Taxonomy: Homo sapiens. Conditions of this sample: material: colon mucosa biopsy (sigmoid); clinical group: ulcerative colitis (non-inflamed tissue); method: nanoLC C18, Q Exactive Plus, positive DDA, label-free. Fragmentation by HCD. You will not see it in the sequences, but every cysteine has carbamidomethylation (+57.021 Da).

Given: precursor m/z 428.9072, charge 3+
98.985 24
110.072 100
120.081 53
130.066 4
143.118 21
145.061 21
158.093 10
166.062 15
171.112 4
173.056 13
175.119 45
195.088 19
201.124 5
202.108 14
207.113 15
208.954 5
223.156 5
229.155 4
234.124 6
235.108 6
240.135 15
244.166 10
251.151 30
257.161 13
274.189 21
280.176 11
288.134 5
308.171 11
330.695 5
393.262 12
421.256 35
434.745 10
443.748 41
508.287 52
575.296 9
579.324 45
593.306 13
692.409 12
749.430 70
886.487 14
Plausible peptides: {"N[+0.9840]GLIHGIASFVR": "99%"}
Formula: C58H93N17O16 | Calculated monoisotopic mass: 1283.6986 Da | Intensity explained: 83% | Bond coverage: 9 of 11 | Organism: Homo sapiens
Identified fragments: 110.072 -> imm H | 120.081 -> imm F | 143.118 -> int. GL-CO | 145.061 -> a2 | 158.093 -> y1-NH3 | 171.112 -> int. GL | 173.056 -> b2 | 175.119 -> y1 | 195.088 -> int. HG | 207.113 -> int. SF-CO | 223.156 -> int. IH-CO | 235.108 -> int. SF | 251.151 -> int. IH | 257.161 -> y2-NH3 | 274.189 -> y2 | 308.171 -> int. IHG | 421.256 -> y3 | 434.745 -> y8-H2O^2 | 443.748 -> y8^2 | 508.287 -> y4 | 575.296 -> b6-H2O | 579.324 -> y5 | 593.306 -> b6 | 692.409 -> y6 | 749.430 -> y7 | 886.487 -> y8